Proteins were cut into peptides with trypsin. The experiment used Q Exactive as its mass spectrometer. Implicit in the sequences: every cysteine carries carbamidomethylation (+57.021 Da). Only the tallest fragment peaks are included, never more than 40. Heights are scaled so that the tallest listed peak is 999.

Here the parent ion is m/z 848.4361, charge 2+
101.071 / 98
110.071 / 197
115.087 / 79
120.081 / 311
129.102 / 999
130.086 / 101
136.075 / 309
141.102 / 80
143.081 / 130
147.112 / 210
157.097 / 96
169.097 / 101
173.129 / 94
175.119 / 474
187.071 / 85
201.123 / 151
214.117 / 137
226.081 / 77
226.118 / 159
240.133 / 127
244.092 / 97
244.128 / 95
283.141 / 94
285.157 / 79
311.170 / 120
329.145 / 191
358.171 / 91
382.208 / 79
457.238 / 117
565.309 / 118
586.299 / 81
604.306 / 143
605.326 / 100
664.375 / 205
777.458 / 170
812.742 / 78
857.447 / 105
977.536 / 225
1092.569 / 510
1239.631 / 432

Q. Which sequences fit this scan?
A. VGGDKFDEAIVNYIR (confidence 99%)

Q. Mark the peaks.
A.
120.08	Imm-F
129.10	a2
136.08	Imm-Y
157.10	b2
175.12	y1
214.12	b3
244.13	DK internal
329.15	b4
358.17	GGDK internal
457.24	b5
565.31	y4
586.30	b6-H2O
604.31	b6
664.38	y5
777.46	y6
977.54	y8
1092.57	y9
1239.63	y10

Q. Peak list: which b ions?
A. b2, b3, b4, b5 and b6.

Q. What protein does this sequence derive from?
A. Cell shape-determining protein MreB (mreB, A0ABR4RLT1), residues 190 to 204.

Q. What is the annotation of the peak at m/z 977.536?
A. The signal at m/z 977.536 is annotated y8: the last 8 residues (EAIVNYIR), charge 1+.

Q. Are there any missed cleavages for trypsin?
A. Yes: after K5 (1 in all).